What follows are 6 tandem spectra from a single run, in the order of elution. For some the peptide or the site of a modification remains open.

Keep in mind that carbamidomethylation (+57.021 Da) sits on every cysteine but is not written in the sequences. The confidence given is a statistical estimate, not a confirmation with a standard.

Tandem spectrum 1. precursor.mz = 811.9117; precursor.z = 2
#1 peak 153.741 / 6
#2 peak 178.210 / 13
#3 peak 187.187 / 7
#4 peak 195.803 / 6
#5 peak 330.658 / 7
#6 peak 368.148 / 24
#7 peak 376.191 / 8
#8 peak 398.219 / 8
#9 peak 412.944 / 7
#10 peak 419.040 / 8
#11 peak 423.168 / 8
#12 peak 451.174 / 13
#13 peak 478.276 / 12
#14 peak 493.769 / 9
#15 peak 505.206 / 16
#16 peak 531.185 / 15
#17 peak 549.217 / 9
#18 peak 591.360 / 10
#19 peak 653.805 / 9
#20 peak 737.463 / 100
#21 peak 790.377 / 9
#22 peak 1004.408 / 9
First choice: unidentified

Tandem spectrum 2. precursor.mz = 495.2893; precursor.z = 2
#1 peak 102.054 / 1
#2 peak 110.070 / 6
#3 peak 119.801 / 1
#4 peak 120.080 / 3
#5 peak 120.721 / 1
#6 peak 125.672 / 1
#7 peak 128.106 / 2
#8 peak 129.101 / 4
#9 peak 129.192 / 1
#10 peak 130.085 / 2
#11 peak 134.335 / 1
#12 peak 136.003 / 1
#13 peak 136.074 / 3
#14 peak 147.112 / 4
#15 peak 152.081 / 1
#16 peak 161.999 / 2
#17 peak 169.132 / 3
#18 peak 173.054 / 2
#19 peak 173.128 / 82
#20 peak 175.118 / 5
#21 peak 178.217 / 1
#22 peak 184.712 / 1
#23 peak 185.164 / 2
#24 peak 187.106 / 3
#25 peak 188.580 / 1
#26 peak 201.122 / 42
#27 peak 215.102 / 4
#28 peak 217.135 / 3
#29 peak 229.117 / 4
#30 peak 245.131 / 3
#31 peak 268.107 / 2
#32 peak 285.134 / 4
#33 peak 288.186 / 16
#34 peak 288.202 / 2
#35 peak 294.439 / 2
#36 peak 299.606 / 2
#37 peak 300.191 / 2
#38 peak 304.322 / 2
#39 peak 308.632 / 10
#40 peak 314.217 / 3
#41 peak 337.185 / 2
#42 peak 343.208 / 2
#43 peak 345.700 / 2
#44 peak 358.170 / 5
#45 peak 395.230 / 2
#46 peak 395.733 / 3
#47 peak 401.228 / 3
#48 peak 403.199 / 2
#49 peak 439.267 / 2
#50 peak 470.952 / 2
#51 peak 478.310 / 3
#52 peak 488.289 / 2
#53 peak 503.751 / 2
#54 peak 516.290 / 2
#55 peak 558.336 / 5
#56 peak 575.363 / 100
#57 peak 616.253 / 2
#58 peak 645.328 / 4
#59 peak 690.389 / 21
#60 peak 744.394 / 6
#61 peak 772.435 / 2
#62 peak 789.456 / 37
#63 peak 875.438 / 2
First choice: no peptide assigned

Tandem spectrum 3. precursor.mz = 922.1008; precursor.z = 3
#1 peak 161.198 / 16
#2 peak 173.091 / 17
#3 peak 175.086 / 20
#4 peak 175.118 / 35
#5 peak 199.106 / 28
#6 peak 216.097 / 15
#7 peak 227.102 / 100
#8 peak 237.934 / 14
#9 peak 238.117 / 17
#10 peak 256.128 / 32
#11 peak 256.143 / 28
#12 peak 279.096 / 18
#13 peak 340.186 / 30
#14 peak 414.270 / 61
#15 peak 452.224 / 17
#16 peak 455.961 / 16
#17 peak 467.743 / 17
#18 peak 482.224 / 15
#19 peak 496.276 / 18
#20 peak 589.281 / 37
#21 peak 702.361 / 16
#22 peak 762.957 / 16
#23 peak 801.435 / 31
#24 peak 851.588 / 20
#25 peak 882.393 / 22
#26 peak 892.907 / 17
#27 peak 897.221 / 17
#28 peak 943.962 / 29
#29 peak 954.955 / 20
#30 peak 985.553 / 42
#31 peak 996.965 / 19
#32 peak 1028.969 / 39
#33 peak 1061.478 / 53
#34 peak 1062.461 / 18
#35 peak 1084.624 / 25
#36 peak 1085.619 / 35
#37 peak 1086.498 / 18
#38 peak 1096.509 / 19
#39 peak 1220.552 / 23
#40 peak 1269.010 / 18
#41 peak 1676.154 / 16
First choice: ATYDQTAQSFNNSDHVAIVIHNYR
Certainty: 0.90
Labelled peaks: 985.553: y8 | 589.281: y4 | 175.118: y1 | 801.435: y6 | 1084.624: y9 | 173.091: b2 | 452.224: y3 | 702.361: y5

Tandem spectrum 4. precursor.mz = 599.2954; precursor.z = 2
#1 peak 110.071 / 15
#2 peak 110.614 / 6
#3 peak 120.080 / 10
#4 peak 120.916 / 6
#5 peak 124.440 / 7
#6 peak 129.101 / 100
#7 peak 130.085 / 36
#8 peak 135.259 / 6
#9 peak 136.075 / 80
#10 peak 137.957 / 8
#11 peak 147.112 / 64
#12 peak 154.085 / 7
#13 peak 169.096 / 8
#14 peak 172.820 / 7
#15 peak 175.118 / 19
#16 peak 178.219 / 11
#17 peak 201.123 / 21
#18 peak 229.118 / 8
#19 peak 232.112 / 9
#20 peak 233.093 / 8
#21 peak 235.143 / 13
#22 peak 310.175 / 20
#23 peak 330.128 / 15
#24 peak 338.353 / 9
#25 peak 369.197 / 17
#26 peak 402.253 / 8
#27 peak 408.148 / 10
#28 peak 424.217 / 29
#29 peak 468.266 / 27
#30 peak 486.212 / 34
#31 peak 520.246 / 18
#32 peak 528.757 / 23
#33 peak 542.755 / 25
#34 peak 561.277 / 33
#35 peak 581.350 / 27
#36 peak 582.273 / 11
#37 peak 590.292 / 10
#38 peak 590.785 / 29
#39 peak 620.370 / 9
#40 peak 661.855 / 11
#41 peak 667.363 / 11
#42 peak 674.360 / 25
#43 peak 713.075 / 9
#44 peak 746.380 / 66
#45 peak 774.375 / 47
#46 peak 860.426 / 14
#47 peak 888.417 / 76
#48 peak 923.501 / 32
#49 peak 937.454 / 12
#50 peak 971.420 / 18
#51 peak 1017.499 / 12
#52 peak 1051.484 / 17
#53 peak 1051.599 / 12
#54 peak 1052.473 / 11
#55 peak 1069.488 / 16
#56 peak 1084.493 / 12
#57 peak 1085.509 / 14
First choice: unidentified
Some peaks fit a peptide that may have been co-isolated: VDDLEGLKENVIVGHR [z=3] - 175.118: y1 | 330.128: b3 | 369.197: y3 | 468.266: y4 | 581.350: y5 | 923.501: y8 | 1051.599: y9

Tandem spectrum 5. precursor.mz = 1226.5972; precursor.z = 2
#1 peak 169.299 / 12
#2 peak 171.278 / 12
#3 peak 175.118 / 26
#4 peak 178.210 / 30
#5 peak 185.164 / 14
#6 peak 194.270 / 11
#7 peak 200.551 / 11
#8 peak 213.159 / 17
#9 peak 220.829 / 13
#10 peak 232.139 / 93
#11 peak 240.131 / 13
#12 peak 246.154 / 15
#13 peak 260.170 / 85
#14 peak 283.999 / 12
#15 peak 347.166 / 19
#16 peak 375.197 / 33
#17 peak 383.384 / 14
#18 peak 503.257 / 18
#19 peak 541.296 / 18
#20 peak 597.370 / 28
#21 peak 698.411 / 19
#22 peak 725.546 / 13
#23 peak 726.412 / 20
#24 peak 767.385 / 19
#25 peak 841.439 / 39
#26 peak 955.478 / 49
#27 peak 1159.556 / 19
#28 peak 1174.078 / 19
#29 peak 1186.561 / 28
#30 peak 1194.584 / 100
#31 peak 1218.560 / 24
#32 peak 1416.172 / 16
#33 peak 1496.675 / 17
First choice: none found

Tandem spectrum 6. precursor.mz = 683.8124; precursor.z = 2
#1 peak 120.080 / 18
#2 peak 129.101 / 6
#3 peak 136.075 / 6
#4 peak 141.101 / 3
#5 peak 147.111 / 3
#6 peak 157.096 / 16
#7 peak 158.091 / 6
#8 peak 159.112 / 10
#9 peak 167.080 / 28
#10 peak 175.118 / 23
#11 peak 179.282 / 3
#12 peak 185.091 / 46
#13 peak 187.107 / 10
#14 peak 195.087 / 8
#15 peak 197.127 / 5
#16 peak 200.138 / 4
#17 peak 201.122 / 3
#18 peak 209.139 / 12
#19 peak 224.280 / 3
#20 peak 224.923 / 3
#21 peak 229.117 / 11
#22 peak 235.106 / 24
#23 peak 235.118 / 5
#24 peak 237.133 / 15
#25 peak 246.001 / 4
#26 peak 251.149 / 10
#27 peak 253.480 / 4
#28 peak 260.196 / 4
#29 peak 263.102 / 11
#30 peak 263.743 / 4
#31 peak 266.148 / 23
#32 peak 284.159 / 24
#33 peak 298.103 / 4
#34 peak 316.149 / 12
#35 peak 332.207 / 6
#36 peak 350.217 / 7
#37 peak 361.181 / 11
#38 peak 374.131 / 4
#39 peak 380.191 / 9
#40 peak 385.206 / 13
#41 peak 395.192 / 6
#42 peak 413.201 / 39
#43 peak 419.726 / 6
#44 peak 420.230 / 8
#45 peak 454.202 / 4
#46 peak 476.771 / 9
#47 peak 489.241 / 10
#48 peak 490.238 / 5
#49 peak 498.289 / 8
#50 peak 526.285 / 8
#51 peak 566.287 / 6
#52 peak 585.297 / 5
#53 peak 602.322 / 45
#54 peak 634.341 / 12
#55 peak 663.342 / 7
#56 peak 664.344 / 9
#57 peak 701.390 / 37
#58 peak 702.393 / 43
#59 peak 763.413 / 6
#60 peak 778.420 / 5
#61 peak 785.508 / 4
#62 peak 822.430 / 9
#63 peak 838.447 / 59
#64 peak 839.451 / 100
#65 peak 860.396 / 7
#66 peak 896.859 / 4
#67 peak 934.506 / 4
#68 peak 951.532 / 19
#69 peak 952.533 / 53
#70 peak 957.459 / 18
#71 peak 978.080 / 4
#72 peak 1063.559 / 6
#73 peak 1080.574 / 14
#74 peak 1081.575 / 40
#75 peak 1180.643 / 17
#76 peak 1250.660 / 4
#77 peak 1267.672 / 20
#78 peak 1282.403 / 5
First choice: DFFPNENNELK
Certainty: 0.55
Labelled peaks: 235.106: a2 | 120.080: Imm-F | 957.459: y8 | 263.102: b2 | 129.101: y1-18 | 260.196: y2 | 147.111: y1

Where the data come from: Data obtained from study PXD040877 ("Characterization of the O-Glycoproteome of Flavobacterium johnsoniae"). The sample comes from Flavobacterium johnsoniae UW101. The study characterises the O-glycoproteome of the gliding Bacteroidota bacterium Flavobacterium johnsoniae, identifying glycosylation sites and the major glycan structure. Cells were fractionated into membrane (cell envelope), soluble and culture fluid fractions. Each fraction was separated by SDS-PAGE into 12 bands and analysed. Sample details: strain: UW101; material: soluble fraction; extract: SDS-PAGE gel bands, trypsin digest. The proteins were cleaved with trypsin. The instrument was Orbitrap Fusion Lumos.